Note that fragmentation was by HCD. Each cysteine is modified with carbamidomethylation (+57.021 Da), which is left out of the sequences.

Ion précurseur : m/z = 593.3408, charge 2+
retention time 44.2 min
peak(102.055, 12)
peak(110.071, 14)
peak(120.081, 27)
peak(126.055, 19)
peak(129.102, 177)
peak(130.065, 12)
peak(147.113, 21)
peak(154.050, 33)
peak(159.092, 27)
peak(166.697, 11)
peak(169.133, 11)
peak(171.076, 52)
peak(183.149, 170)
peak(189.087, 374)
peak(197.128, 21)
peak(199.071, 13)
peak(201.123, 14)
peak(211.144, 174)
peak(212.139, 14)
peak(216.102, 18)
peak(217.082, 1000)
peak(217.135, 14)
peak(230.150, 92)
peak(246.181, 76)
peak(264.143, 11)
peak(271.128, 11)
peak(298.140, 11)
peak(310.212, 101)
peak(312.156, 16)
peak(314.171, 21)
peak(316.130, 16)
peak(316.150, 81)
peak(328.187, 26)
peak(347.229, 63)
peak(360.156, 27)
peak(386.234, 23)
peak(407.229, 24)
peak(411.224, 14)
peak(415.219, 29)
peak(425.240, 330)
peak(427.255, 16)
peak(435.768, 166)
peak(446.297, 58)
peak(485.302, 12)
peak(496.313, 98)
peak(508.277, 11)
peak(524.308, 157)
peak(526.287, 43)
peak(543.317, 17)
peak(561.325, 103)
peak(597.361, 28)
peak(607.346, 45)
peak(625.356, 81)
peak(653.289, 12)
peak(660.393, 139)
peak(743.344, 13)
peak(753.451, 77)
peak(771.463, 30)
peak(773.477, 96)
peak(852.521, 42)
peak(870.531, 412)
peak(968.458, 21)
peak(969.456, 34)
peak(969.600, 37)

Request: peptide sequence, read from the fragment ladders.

The neutral mass calculated from the precursor m/z 593.3408 and charge 2+ is 1184.667 Da.

y series, read from the C-terminus, beginning at water plus a proton (19.018):
y2 246.181: +227.163 = a gap that could be K + V
y3 347.229: +101.048 = T
y4 446.297: +99.068 = V
y5 561.325: +115.028 = D
y6 660.393: +99.068 = V
y7 773.477: +113.084 = L/I
y8 870.531: +97.054 = P
y9 969.600: +99.069 = V
Interval from the last y ion to the full peptide (MH+): 216.07 = a gap that could be D + T, or E + S

The b ladder begins at 1.007 (a proton) and is read from the N-terminus:
b2 217.082: +216.075 = a gap that could be D + T, or E + S
b3 316.150: +99.068 = V
b5 526.287: +210.137 = a gap that could be L/I + P
b6 625.356: +99.069 = V

Together the steps give <gap 216.075>VPLVDVT<gap 227.163>, with each open stretch written as its mass. I and L are not distinguished.

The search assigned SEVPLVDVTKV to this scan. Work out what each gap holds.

- SE: calculated 216.075, observed 216.075
- KV: calculated 227.163, observed 227.163
Calculated mass 1184.665 Da; observed 1184.667 Da.

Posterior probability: 99%
Peak identities:
- b2, 217.082
- y8, 870.531
- a2, 189.087
- int. PLVD, 425.240
- int. PL, 211.144
- int. PL-CO, 183.149
- y8++, 435.768
- int. PLVDV, 524.308
- y6, 660.393
- y5, 561.325
- int. VPL, 310.212
- y7, 773.477
- int. TK, 230.150
- b3, 316.150
- b6, 625.356
- y2, 246.181
- y3, 347.229
- y4, 446.297
- b6-H2O, 607.346
- b5, 526.287
- y8-H2O, 852.521
- y9, 969.600
- int. VDVT, 415.219
- a6, 597.361
- int. LVD, 328.187
- int. VP, 197.128
- int. VDV, 314.171
- y5-H2O, 543.317
- y8-NH3++, 427.255
- int. VT, 201.123
- int. TK-H2O, 212.139
- b2-H2O, 199.071
- imm(E), 102.055
- y9++, 485.302
- b5-H2O, 508.277
- int. VP-CO, 169.133
- b3-H2O, 298.140